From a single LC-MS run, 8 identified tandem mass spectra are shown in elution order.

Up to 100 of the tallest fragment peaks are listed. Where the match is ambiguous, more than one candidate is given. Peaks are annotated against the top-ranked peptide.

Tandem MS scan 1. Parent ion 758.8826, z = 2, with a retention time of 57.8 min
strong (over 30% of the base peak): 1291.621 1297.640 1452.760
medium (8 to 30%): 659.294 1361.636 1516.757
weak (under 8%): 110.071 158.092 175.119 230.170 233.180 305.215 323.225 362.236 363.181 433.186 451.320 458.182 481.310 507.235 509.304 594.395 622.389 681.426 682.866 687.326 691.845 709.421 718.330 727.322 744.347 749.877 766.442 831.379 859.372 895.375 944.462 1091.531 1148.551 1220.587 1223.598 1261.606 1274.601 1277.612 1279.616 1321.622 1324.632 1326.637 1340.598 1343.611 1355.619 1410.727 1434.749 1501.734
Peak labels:
m/z 175.119: y1 +R
m/z 363.181: y3 +GM
m/z 507.235: y5 +GS
m/z 895.375: y9
m/z 362.236: b1 +[TMTpro]-G
m/z 509.304: b2 +F
m/z 622.389: b3 +L
m/z 709.421: b4 +S
m/z 766.442: b5 +G
m/z 158.092: y1-NH3
m/z 433.186: y4-NH3
m/z 687.326: y7-CH4SO
m/z 744.347: y8-CH4SO
m/z 831.379: y9-CH4SO
m/z 944.462: y10-CH4SO
m/z 1091.531: y11-CH4SO
m/z 1324.632: b11-H2O
m/z 481.310: a2
m/z 594.395: a3
m/z 681.426: a4
m/z 749.877: precursor-H2O 2+
m/z 1516.757: precursor
m/z 305.215: whole tag
Best match: [TMTpro]-GFLSGPM[Oxidation]GSGMR
Probability: 90%
Modified residues: a TMTpro tag on the N-terminus and oxidation on M7 | Calculated monoisotopic mass: 1515.7499 Da | Cleavages seen: 8 of 11

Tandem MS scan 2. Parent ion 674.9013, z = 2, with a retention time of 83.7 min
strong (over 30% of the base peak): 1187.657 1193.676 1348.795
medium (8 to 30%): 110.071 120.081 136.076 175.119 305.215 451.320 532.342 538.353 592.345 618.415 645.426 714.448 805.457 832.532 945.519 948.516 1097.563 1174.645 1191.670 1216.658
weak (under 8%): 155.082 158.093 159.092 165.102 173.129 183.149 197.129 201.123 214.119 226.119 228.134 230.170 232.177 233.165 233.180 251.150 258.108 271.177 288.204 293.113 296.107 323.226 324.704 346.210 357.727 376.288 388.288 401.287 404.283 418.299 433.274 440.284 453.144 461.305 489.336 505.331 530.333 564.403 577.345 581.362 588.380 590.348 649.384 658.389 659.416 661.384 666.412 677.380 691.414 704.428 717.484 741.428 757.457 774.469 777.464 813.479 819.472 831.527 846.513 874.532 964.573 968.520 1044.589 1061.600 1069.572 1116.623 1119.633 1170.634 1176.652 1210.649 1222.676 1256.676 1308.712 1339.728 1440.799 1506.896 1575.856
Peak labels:
m/z 175.119: y1 +R
m/z 288.204: y2 +L
m/z 401.287: y3 +L
m/z 530.333: y4 +E
m/z 658.389: y5 +Q
m/z 757.457: y6 +V
m/z 945.519: y8 +GM
m/z 404.283: b1 +[TMTpro]-V
m/z 461.305: b2 +G
m/z 592.345: b3 +M
m/z 691.414: b4 +V
m/z 819.472: b5 +Q
m/z 948.516: b6 +E
m/z 1061.600: b7 +L
m/z 158.093: y1-NH3
m/z 271.177: y2-NH3
m/z 376.288: a1
m/z 1348.795: precursor
m/z 305.215: whole tag
Best match: [TMTpro]-VGMVQELLR
Probability: 90%
Modified residues: a TMTpro tag on the N-terminus | Calculated monoisotopic mass: 1347.7869 Da | Cleavages seen: 8 of 8

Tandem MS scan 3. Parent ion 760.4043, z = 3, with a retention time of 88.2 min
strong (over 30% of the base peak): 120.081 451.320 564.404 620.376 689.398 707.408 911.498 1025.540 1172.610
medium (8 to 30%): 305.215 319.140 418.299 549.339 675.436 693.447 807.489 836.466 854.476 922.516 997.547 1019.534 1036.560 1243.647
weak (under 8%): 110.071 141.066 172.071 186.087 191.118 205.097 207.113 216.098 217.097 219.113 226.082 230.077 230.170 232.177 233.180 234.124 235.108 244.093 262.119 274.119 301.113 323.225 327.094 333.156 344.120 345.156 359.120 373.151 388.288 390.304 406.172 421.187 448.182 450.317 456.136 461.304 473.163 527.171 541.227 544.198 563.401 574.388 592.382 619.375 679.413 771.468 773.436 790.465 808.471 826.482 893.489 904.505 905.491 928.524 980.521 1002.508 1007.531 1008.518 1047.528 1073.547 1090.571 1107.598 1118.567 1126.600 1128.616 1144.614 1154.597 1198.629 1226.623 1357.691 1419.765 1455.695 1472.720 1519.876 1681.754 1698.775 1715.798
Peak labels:
m/z 451.320: y1 +K[TMTpro]
m/z 564.404: y2 +I
m/z 693.447: y3 +E
m/z 807.489: y4 +N
m/z 922.516: y5 +D
m/z 1036.560: y6 +N
m/z 1107.598: y7 +A
m/z 418.299: b1 +[TMTpro]-I
m/z 549.339: b2 +M
m/z 620.376: b3 +A
m/z 707.408: b4 +S
m/z 854.476: b5 +F
m/z 911.498: b6 +G
m/z 1025.540: b7 +N
m/z 1172.610: b8 +F
m/z 1243.647: b9 +A
m/z 1357.691: b10 +N
m/z 1472.720: b11 +D
m/z 1715.798: b13 +NE
m/z 675.436: y3-H2O
m/z 790.465: y4-NH3
m/z 904.505: y5-H2O
m/z 905.491: y5-NH3
m/z 1019.534: y6-NH3
m/z 1090.571: y7-NH3
m/z 689.398: b4-H2O
m/z 836.466: b5-H2O
m/z 893.489: b6-H2O
m/z 1007.531: b7-H2O
m/z 1008.518: b7-NH3
m/z 1154.597: b8-H2O
m/z 1226.623: b9-NH3
m/z 1455.695: b11-NH3
m/z 1698.775: b13-NH3
m/z 390.304: a1
m/z 592.382: a3
m/z 679.413: a4
m/z 826.482: a5
m/z 997.547: a7
m/z 1144.614: a8
m/z 172.071: internal-GN
m/z 186.087: internal-AN
m/z 191.118: internal-FA-CO
m/z 205.097: internal-FG
m/z 207.113: internal-SF-CO
m/z 216.098: internal-NE-CO
m/z 217.097: internal-SF-H2O
m/z 219.113: internal-FA
m/z 226.082: internal-NE-H2O
m/z 230.077: internal-ND
m/z 234.124: internal-NF-CO
m/z 235.108: internal-SF
m/z 244.093: internal-NE
m/z 262.119: internal-NF
m/z 301.113: internal-AND
m/z 319.140: internal-FGN
m/z 333.156: internal-NFA
m/z 344.120: internal-NDN
m/z 359.120: internal-DNE
m/z 406.172: internal-SFGN
m/z 448.182: internal-FAND
m/z 473.163: internal-NDNE
m/z 120.081: immonium F
m/z 305.215: whole tag
Best match: [TMTpro]-IMASFGNFANDNEIK[TMTpro]
Probability: 99%
Modified residues: a TMTpro tag on the N-terminus and a TMTpro tag on K15 | Calculated monoisotopic mass: 2278.1913 Da | Cleavages seen: 14 of 14

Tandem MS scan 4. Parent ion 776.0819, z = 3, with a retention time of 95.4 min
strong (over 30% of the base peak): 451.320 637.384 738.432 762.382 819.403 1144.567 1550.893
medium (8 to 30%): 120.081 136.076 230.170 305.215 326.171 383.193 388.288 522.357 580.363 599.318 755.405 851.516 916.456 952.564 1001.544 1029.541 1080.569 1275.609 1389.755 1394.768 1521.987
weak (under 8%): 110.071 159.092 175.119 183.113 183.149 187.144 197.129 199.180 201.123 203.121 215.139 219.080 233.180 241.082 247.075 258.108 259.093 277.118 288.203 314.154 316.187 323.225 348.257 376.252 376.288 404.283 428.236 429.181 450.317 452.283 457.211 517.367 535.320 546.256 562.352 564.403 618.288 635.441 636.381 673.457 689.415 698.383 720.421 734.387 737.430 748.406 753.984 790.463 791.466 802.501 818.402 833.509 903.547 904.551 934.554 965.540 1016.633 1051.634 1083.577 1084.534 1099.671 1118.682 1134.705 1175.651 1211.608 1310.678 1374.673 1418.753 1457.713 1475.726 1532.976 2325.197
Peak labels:
m/z 451.320: y1 +K[TMTpro]
m/z 580.363: y2 +E
m/z 637.384: y3 +G
m/z 738.432: y4 +T
m/z 851.516: y5 +L
m/z 952.564: y6 +T
m/z 1051.634: y7 +V
m/z 452.283: b1 +[TMTpro]-F
m/z 599.318: b2 +M[Oxidation]
m/z 762.382: b3 +Y
m/z 819.403: b4 +G
m/z 916.456: b5 +P
m/z 1029.541: b6 +L
m/z 1144.567: b7 +D
m/z 1275.609: b8 +M
m/z 1374.673: b9 +V
m/z 1475.726: b10 +T
m/z 562.352: y2-H2O
m/z 720.421: y4-H2O
m/z 833.509: y5-H2O
m/z 934.554: y6-H2O
m/z 535.320: b2-CH4SO
m/z 698.383: b3-CH4SO
m/z 755.405: b4-CH4SO
m/z 965.540: b6-CH4SO
m/z 1080.569: b7-CH4SO
m/z 1211.608: b8-CH4SO
m/z 1310.678: b9-CH4SO
m/z 1457.713: b10-H2O
m/z 734.387: a3
m/z 1001.544: a6
m/z 183.113: internal-VT-H2O
m/z 187.144: internal-TL-CO
m/z 197.129: internal-TL-H2O
m/z 201.123: internal-VT
m/z 215.139: internal-TL
m/z 219.080: internal-DM-CO
m/z 247.075: internal-DM
m/z 316.187: internal-TLT
m/z 326.171: internal-PLD
m/z 383.193: internal-GPLD
m/z 457.211: internal-PLDM
m/z 120.081: immonium F
m/z 136.076: immonium Y
m/z 305.215: whole tag
Best match: [TMTpro]-FM[Oxidation]YGPLDMVTLTGEK[TMTpro]
Probability: 99%
Modified residues: a TMTpro tag on the N-terminus, oxidation on M2 and a TMTpro tag on K15 | Calculated monoisotopic mass: 2325.2246 Da | Cleavages seen: 14 of 14

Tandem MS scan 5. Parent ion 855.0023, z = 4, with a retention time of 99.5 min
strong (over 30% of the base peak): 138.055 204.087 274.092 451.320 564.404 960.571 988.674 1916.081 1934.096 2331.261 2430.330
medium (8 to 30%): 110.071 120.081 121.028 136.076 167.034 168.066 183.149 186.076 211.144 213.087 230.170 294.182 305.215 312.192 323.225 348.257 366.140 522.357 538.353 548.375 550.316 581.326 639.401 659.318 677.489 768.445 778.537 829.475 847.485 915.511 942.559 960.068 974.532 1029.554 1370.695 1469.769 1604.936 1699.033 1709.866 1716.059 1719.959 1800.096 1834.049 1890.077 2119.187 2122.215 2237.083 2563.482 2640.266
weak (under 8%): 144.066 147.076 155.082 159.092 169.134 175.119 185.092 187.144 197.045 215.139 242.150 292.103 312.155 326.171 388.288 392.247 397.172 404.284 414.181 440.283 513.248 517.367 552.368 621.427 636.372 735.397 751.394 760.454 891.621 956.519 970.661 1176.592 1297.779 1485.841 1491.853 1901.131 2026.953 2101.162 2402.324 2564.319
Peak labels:
m/z 451.320: y1 +K[TMTpro]
m/z 564.404: y2 +L
m/z 677.489: y3 +I
m/z 778.537: y4 +T
m/z 891.621: y5 +L
m/z 988.674: y6 +P
m/z 550.316: b3 +[TMTpro]-ASS
m/z 760.454: b5 +PI
m/z 847.485: b6 +S
m/z 960.571: b7 +L
m/z 1491.853: b12
m/z 1604.936: b13 +L
m/z 1719.959: b14 +D
m/z 1934.096: b16 +LT
m/z 970.661: y6-H2O
m/z 829.475: b6-H2O
m/z 942.559: b7-H2O
m/z 1916.081: b16-H2O
m/z 348.257: a1
m/z 294.182: internal-PPV
m/z 312.155: internal-PDV
m/z 312.192: internal-LTP
m/z 397.172: internal-PSPD
m/z 110.071: immonium H
m/z 305.215: whole tag
Best match: [TMTpro]-ASSPISLPPVTHLDLTPSPDVPLTILK[TMTpro]
Probability: 98%
Modified residues: a TMTpro tag on the N-terminus and a TMTpro tag on K27 | Calculated monoisotopic mass: 3415.9827 Da | Cleavages seen: 14 of 26

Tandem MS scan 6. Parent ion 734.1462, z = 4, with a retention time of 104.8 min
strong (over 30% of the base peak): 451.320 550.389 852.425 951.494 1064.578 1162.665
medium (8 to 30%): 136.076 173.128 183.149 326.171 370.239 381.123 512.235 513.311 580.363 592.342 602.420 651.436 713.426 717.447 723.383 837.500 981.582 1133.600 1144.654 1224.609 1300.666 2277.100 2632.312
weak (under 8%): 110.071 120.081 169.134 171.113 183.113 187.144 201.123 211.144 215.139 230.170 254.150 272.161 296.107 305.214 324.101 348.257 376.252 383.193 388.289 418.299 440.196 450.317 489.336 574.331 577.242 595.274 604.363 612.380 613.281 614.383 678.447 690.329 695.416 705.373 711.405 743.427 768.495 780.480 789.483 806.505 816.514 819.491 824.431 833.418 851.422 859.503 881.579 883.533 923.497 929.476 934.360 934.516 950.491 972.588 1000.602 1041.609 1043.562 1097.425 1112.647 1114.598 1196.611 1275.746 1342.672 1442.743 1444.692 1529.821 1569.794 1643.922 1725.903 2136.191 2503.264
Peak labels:
m/z 451.320: y1 +K[TMTpro]
m/z 550.389: y2 +V
m/z 651.436: y3 +T
m/z 780.480: y4 +E
m/z 837.500: y5 +G
m/z 1162.665: y8 +PLD
m/z 1275.746: y9 +L
m/z 592.342: b2 +[TMTpro]-WT
m/z 723.383: b3 +M
m/z 852.425: b4 +E
m/z 951.494: b5 +V
m/z 1064.578: b6 +I
m/z 1224.609: b7 +C[Carbamidomethyl]
m/z 1444.692: b9 +YG
m/z 819.491: y5-H2O
m/z 934.516: y6-H2O
m/z 1144.654: y8-H2O
m/z 574.331: b2-H2O
m/z 705.373: b3-H2O
m/z 824.431: a4
m/z 923.497: a5
m/z 1196.611: a7
m/z 171.113: internal-GL
m/z 173.128: internal-TV-CO
m/z 183.113: internal-TV-H2O
m/z 183.149: internal-LP-CO
m/z 187.144: internal-LT-CO
m/z 201.123: internal-TV
m/z 211.144: internal-LP
m/z 215.139: internal-LT
m/z 254.150: internal-GLT-H2O
m/z 272.161: internal-GLT
m/z 296.107: internal-C[Carbamidomethyl]Y-CO
m/z 324.101: internal-C[Carbamidomethyl]Y
m/z 326.171: internal-PLD
m/z 381.123: internal-C[Carbamidomethyl]YG
m/z 383.193: internal-PLDG
m/z 512.235: internal-PLDGE
m/z 613.281: internal-PLDGET
m/z 136.076: immonium Y
m/z 305.214: whole tag
Best match: [TMTpro]-WTMEVIC[Carbamidomethyl]YGLTLPLDGETVK[TMTpro]
Probability: 99%
Modified residues: a TMTpro tag on the N-terminus, carbamidomethylation on C7 and a TMTpro tag on K20 | Calculated monoisotopic mass: 2932.5575 Da | Cleavages seen: 14 of 19
Likely interfering peptide: [TMTpro]-LGEIVTTIPTIGFNVETVEYK[TMTpro] (4+), giving b3 604.363, y2 614.383, b4 717.447, y3 743.427, b5 816.514

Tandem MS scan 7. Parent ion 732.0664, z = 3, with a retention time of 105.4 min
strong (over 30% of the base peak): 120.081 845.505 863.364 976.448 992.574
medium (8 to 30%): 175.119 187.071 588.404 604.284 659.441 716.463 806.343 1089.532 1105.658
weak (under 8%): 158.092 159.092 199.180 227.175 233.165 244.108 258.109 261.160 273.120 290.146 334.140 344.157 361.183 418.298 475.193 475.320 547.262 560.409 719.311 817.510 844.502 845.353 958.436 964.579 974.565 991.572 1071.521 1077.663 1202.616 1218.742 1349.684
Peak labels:
m/z 175.119: y1 +R
m/z 290.146: y2 +D
m/z 361.183: y3 +A
m/z 547.262: y4 +W
m/z 604.284: y5 +G
m/z 719.311: y6 +D
m/z 806.343: y7 +S
m/z 863.364: y8 +G
m/z 976.448: y9 +L
m/z 1089.532: y10 +L
m/z 1202.616: y11 +L
m/z 1349.684: y12 +F
m/z 418.298: b1 +[TMTpro]-L
m/z 475.320: b2 +G
m/z 588.404: b3 +L
m/z 659.441: b4 +A
m/z 716.463: b5 +G
m/z 845.505: b6 +E
m/z 992.574: b7 +F
m/z 1105.658: b8 +L
m/z 1218.742: b9 +L
m/z 158.092: y1-NH3
m/z 273.120: y2-NH3
m/z 344.157: y3-NH3
m/z 845.353: y8-H2O
m/z 958.436: y9-H2O
m/z 1071.521: y10-H2O
m/z 974.565: b7-H2O
m/z 560.409: a3
m/z 817.510: a6
m/z 964.579: a7
m/z 1077.663: a8
m/z 187.071: internal-GE
m/z 199.180: internal-LL-CO
m/z 227.175: internal-LL
m/z 233.165: internal-FL-CO
m/z 244.108: internal-GW
m/z 258.109: internal-AGE
m/z 261.160: internal-FL
m/z 334.140: internal-GEF
m/z 120.081: immonium F
m/z 159.092: immonium W
Best match: [TMTpro]-LGLAGEFLLLGSDGWADR
Probability: 99%
Modified residues: a TMTpro tag on the N-terminus | Calculated monoisotopic mass: 2193.1755 Da | Cleavages seen: 17 of 17

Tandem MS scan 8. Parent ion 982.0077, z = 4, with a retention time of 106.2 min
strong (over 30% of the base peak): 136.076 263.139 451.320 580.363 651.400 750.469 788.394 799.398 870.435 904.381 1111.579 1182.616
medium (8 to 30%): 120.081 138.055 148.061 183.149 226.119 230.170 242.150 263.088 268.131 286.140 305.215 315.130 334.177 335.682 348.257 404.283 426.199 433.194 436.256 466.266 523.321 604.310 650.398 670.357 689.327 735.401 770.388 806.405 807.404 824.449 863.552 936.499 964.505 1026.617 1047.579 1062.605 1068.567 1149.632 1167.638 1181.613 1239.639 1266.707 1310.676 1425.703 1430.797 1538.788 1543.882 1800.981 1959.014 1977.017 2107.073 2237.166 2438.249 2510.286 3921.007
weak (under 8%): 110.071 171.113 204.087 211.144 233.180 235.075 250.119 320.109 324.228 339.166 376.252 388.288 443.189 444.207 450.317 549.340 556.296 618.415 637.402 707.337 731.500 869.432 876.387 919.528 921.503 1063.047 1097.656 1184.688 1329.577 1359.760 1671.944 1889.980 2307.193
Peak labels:
m/z 451.320: y1 +K[TMTpro]
m/z 580.363: y2 +E
m/z 651.400: y3 +A
m/z 750.469: y4 +V
m/z 863.552: y5 +L
m/z 1026.617: y6 +Y
m/z 1097.656: y7 +A
m/z 1184.688: y8 +S
m/z 376.252: b1 +[TMTpro]-A
m/z 523.321: b2 +F
m/z 670.357: b3 +M[Oxidation]
m/z 799.398: b4 +E
m/z 870.435: b5 +A
m/z 1111.579: b7 +LQ
m/z 1182.616: b8 +A
m/z 1239.639: b9 +G
m/z 1310.676: b10 +A
m/z 1425.703: b11 +D
m/z 1538.788: b12 +I
m/z 1068.567: y17-NH3 2+
m/z 735.401: b4-CH4SO
m/z 919.528: b6-CH4SO
m/z 1047.579: b7-CH4SO
m/z 348.257: a1
m/z 171.113: internal-IG
m/z 235.075: internal-SM[Oxidation]
m/z 242.150: internal-LQ
m/z 315.130: internal-AGAD
m/z 120.081: immonium F
m/z 136.076: immonium Y
m/z 305.215: whole tag
Best match: [TMTpro]-AFM[Oxidation]EALQAGADISM[Oxidation]IGQFGVGFYSAYLVAEK[TMTpro]
Probability: 99%
Modified residues: a TMTpro tag on the N-terminus, oxidation on M3, oxidation on M14 and a TMTpro tag on K31 | Calculated monoisotopic mass: 3923.9975 Da | Cleavages seen: 19 of 30

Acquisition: This one is from Rattus norvegicus. The digest was prepared with trypsin. Acquisition instrument: Q Exactive HF.